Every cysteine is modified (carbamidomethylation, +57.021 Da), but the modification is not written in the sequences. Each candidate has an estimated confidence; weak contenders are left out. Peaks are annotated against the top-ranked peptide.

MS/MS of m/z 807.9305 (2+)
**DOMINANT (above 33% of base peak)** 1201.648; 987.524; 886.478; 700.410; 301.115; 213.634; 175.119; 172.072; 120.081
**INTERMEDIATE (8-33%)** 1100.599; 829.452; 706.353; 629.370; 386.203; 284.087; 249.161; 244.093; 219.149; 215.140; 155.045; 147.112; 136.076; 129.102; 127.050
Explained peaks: 155.05 (b2-NH3); 172.07 (b2); 175.12 (y1); 215.14 (internal IT); 244.09 (internal NE); 284.09 (b3-NH3); 301.12 (b3); 629.37 (y7); 700.41 (y8); 829.45 (y9); 886.48 (y10); 987.52 (y11); 1100.60 (y12); 1201.65 (y13)
Leading candidate: GNEITLTGEAAAVAAAR (prob. 90%)
Modified residues: none; Monoisotopic mass: 1613.8373 Da; Error: +5.7 ppm; Bonds covered: 10 of 16; Neutral mass: 1613.846 Da

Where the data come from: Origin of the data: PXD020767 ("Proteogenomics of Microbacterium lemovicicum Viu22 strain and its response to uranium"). organism=Microbacterium sp. LEw-1055. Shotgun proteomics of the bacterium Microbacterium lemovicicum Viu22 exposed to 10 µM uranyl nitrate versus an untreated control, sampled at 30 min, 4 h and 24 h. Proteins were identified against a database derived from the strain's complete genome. Sample conditions: strain: Viu22. Protease: trypsin. Spectrometer: Q Exactive HF.